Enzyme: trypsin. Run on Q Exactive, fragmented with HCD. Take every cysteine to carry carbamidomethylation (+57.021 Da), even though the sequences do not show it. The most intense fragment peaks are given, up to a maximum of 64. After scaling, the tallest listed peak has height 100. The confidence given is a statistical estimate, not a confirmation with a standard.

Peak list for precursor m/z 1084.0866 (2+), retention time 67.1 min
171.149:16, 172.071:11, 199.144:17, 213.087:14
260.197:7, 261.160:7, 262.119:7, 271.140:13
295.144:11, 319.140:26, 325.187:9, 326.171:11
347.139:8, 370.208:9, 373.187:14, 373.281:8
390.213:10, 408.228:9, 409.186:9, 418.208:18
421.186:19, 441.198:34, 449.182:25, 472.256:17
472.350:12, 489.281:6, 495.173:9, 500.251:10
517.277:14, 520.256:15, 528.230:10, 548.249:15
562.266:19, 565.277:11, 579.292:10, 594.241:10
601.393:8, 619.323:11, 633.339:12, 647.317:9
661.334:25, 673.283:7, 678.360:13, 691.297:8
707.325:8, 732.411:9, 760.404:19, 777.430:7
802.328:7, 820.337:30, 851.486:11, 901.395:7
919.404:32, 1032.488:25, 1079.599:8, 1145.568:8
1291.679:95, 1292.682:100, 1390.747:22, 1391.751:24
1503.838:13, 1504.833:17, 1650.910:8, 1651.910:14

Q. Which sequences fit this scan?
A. VVGNFFLVPDIDSYEVLLK
Assignment confidence: 99%

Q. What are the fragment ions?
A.
mz,ion
260.197,y2+
373.281,y3+
472.350,y4+
601.393,y5+
851.486,y7+
1079.599,y9+
1291.679,y11+
1390.747,y12+
1503.838,y13+
1650.910,y14+
199.144,b2+
370.208,b4+
517.277,b5+
777.430,b7+
500.251,b5-NH3+
647.317,b6-NH3+
760.404,b7-NH3+
171.149,a2+
489.281,a5+
271.140,internal VGN
319.140,internal GNF
326.171,internal PDI
408.228,internal FFL
409.186,internal NFF
418.208,internal VGNF
441.198,internal PDID
495.173,internal DSYE
528.230,internal PDIDS
691.297,internal PDIDSY
1292.682,y11+ M+1
1391.751,y12+ M+1
1504.833,y13+ M+1
1651.910,y14+ M+1

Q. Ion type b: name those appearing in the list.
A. b2, b4, b5 and b7.

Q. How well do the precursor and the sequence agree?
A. The m/z should be 1084.0879 in theory, so the error is -1.2 ppm.

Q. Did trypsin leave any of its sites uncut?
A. No, none.